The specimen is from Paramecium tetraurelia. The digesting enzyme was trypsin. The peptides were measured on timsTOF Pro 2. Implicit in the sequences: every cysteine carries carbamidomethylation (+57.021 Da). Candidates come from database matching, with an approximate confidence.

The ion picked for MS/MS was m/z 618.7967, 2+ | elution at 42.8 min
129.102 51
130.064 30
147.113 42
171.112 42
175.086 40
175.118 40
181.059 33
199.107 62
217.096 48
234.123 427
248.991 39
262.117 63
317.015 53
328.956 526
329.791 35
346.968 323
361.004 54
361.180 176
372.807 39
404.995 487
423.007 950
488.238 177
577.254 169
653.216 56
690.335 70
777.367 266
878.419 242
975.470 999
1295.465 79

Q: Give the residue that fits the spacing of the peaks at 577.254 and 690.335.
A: With a residue mass of 113.084, leucine or isoleucine (L/I) matches the gap of 113.081.

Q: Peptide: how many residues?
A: Residue count: 11.

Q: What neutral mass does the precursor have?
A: That works out to 1235.579 Da: (m/z − 1.00728) × 2.

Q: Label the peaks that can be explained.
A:
y1: 175.12
y3: 361.18
y5: 577.25
y6: 690.34
y7: 777.37
y8: 878.42
y9: 975.47
y9++: 488.24
b2: 262.12
a2: 234.12
int(PT-CO): 171.11
int(PT): 199.11

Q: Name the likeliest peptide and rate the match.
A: NFPTSLTN[Deamidated]GER - 0.98

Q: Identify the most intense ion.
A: At m/z 975.470 the ion is y9, which denotes the last 9 residues (PTSLTNGER), charge 1+.

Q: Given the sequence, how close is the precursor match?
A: That is an error of +0.5 ppm, since the calculated m/z is 618.7964.

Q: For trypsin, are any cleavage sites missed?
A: Missed cleavages: none.